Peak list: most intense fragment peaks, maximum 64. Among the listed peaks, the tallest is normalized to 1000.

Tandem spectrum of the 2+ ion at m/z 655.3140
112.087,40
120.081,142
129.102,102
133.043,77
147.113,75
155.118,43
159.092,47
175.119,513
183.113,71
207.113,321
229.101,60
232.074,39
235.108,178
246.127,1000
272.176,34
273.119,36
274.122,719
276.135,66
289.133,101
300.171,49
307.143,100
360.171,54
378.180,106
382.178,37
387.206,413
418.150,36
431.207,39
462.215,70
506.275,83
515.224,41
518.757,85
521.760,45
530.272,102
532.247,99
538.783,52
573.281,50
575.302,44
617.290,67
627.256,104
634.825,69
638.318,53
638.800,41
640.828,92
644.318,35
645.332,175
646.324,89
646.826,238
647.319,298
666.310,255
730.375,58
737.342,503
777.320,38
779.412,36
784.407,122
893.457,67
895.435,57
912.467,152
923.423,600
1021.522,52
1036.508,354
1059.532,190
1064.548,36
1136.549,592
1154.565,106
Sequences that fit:
1. C(cam)LLWAC(cam)KAC(cam)K (confidence 0.99)
Modified residues: carbamidomethylation on C1, carbamidomethylation on C6 and carbamidomethylation on C9; Precursor mass error: -0.5 ppm; Matched intensity: 52%
Peaks accounted for: 129.102 (y1-H2O) | 133.043 (a1) | 147.113 (y1) | 159.092 (W immonium) | 232.074 (internal AC(cam)) | 246.127 (a2) | 272.176 (internal LW-CO) | 274.122 (b2) | 289.133 (y2-H2O) | 300.171 (internal LW) | 307.143 (y2) | 360.171 (y3-H2O) | 378.180 (y3) | 387.206 (b3) | 431.207 (internal AC(cam)KA) | 462.215 (y7++) | 506.275 (y4) | 518.757 (y8++) | 573.281 (b4) | 575.302 (y9++) | 644.318 (b5) | 666.310 (y5) | 737.342 (y6) | 923.423 (y7) | 1036.508 (y8)

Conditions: The sample: run type: standard. Spectra were acquired by HCD fragmentation. The sample consists of synthetic peptides.